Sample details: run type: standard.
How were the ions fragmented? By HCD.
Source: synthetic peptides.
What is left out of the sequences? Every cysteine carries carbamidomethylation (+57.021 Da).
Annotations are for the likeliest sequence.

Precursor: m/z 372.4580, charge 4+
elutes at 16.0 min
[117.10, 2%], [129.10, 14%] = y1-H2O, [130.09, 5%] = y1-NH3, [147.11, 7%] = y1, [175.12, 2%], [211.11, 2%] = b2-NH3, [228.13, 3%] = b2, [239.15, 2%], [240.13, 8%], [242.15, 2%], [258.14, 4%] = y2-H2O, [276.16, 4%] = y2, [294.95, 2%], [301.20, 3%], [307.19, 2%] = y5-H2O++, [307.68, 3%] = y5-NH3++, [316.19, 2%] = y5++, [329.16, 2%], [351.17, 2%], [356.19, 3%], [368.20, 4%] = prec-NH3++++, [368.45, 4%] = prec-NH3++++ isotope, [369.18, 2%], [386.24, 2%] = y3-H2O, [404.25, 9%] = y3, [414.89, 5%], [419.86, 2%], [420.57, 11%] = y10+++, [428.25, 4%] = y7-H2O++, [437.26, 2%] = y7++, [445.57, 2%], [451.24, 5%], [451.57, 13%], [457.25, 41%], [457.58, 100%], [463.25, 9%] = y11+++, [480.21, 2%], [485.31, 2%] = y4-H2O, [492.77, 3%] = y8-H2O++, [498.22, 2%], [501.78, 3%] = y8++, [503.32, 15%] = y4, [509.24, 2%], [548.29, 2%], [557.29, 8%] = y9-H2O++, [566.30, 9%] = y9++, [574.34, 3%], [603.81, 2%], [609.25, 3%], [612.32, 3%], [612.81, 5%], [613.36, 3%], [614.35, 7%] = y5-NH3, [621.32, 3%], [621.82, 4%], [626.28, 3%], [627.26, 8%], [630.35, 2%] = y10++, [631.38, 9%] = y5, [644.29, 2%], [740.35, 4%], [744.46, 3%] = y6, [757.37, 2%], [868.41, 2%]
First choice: VQKEEELQVKEK
Est. probability: 0.99
Modifications: none; Calculated monoisotopic mass: 1485.8039 Da; Error: -0.7 ppm; Matched intensity: 37%; Bond coverage: 11 of 11; Neutral mass: 1485.803 Da